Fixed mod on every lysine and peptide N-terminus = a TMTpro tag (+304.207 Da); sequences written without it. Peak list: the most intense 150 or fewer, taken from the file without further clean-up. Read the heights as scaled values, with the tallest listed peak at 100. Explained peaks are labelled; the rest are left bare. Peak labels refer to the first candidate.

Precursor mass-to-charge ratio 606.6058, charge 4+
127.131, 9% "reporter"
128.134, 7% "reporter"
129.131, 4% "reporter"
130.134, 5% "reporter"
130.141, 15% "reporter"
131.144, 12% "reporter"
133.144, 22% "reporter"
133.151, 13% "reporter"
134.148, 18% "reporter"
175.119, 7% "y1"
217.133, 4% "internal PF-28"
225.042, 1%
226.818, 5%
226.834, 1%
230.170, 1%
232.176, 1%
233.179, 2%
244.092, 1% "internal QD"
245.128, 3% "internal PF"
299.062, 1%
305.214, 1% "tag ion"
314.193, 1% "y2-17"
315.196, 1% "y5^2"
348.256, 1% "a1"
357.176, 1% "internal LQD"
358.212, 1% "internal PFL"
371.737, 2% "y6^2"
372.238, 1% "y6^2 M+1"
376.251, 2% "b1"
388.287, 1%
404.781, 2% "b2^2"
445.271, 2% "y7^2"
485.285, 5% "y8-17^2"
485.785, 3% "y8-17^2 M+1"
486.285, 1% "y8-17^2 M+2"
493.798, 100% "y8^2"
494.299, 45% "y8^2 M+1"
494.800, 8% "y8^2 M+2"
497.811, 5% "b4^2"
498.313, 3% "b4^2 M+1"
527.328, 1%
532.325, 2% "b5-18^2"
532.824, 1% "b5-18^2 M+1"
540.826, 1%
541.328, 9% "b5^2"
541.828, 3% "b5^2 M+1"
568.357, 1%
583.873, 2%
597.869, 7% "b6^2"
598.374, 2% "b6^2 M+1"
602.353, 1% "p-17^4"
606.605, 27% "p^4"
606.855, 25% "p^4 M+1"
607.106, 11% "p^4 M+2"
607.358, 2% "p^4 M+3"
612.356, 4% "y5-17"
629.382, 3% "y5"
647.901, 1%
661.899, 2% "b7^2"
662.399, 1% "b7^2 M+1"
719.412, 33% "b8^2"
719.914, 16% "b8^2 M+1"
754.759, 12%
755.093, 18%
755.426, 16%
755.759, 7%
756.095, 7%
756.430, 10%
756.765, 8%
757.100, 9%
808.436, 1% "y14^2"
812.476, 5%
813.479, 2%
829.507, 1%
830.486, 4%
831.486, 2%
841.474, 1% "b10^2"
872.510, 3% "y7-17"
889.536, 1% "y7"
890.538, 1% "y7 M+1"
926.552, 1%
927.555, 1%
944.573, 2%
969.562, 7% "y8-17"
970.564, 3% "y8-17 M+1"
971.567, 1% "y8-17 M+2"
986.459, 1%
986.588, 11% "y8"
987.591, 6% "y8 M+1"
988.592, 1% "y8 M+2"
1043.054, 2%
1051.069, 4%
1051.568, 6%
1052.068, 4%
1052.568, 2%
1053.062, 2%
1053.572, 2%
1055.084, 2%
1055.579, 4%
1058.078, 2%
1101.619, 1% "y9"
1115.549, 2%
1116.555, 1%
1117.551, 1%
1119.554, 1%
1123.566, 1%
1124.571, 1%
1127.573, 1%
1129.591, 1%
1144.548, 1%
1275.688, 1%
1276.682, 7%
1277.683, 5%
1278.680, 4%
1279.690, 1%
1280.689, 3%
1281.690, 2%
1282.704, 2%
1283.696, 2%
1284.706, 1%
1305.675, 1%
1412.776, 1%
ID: AKGQ(deam)SLQDPFLNALRR
Certainty: strong
Mods: deamidation on Q4; Elemental formula: C95[13C]14H181N27[15N]4O30; Calculated mass: 2422.3942 Da; Error: -0.0 ppm; Neutral mass: 2422.394 Da; Order not fixed by the main ion series: G3-Q4, N12-R15

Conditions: For digestion, trypsin was used. Acquisition was done on Orbitrap Fusion Lumos.